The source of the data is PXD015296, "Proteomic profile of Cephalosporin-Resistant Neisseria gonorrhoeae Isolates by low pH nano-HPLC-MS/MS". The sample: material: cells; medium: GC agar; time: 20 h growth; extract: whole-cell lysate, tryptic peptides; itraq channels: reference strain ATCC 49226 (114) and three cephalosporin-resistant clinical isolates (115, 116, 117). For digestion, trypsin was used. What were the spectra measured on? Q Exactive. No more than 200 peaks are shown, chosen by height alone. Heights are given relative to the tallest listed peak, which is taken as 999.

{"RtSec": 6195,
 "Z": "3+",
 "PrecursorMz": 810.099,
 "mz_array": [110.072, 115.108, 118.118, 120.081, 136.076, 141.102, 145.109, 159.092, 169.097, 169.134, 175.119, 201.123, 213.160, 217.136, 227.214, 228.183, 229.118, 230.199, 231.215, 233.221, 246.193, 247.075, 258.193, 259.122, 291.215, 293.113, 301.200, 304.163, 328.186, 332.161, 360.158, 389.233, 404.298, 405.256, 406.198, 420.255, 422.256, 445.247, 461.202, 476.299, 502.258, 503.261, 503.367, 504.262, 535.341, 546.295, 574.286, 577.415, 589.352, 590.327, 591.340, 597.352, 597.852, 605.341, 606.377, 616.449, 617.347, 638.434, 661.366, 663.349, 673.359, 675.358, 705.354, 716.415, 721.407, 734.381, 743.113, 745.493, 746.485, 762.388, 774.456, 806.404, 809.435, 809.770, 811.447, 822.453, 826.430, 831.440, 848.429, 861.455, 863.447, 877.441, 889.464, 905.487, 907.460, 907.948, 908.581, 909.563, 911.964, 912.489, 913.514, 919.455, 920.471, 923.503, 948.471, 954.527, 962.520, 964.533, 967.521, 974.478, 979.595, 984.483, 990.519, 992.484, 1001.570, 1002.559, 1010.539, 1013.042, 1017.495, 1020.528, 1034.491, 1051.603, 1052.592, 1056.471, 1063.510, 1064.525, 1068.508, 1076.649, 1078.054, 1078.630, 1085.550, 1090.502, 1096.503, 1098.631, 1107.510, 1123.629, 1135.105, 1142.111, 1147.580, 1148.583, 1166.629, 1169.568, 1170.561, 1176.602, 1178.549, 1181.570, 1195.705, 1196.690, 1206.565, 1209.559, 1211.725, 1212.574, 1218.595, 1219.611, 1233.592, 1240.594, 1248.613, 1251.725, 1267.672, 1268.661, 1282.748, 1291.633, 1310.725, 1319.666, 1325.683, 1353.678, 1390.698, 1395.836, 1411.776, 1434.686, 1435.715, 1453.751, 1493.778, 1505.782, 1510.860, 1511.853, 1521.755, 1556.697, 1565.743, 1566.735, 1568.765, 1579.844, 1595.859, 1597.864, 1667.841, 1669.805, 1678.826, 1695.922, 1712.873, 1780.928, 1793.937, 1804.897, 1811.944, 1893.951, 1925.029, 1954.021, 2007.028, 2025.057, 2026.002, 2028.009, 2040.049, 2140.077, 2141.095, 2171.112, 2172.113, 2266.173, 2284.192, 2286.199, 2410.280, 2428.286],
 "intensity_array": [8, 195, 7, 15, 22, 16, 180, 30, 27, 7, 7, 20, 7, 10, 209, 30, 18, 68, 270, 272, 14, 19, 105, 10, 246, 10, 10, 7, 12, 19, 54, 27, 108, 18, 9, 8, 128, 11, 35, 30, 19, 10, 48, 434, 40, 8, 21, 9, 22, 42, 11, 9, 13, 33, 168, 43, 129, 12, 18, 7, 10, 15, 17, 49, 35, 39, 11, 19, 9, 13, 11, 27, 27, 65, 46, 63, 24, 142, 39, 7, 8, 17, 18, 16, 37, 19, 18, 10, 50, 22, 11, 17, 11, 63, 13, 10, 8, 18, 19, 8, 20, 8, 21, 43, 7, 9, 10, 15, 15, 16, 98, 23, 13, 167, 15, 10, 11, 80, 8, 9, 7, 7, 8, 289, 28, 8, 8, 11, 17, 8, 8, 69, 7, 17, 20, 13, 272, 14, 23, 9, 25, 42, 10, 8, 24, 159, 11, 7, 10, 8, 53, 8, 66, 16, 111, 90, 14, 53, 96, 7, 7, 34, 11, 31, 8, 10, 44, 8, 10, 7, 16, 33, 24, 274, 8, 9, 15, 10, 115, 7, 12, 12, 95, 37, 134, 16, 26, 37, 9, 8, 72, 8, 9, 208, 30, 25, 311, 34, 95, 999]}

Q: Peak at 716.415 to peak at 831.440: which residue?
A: Gap of 115.025 observed, consistent with residue mass 115.027 for aspartate (D).

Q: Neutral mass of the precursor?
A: First m/z − 1.00728, then × 3: 2427.275 Da.

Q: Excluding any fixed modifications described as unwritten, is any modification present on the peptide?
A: Yes - an iTRAQ 4-plex tag on the N-terminus, an iTRAQ 4-plex tag on K10 and an iTRAQ 4-plex tag on K17.

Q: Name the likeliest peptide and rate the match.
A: (+144.10)-LMDIVDWTDK(+144.10)TTDALMK(+144.10), 99%

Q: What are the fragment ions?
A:
* 115.108 = tag reporter
* 145.109 = whole tag
* 159.092 = imm W
* 201.123 = int DI-28
* 213.160 = int IV
* 229.118 = int DI
* 230.199 = a1
* 247.075 = int MD
* 258.193 = b1
* 291.215 = y1
* 328.186 = int DIV
* 360.158 = int MDI
* 389.233 = b2
* 422.256 = y2
* 504.262 = b3
* 535.341 = y3
* 589.352 = y4-17
* 590.327 = int TDK(+144.10)T
* 606.377 = y4
* 617.347 = b4
* 675.358 = int WTDK(+144.10)
* 716.415 = b5
* 721.407 = y5
* 822.453 = y6
* 831.440 = b6
* 848.429 = y12-17^2+
* 905.487 = y7-18
* 911.964 = b13^2+
* 923.503 = y7
* 1020.528 = y15^2+
* 1195.705 = y8
* 1233.592 = b9
* 1310.725 = y9
* 1411.776 = y10
* 1505.782 = b10
* 1579.844 = y11-18
* 1597.864 = y11
* 1712.873 = y12
* 1793.937 = y13-18
* 1804.897 = b13-18
* 1811.944 = y13
* 1893.951 = b14
* 1925.029 = y14
* 2007.028 = b15
* 2040.049 = y15
* 2171.112 = y16
* 2172.113 = y16 isotope
* 2428.286 = precursor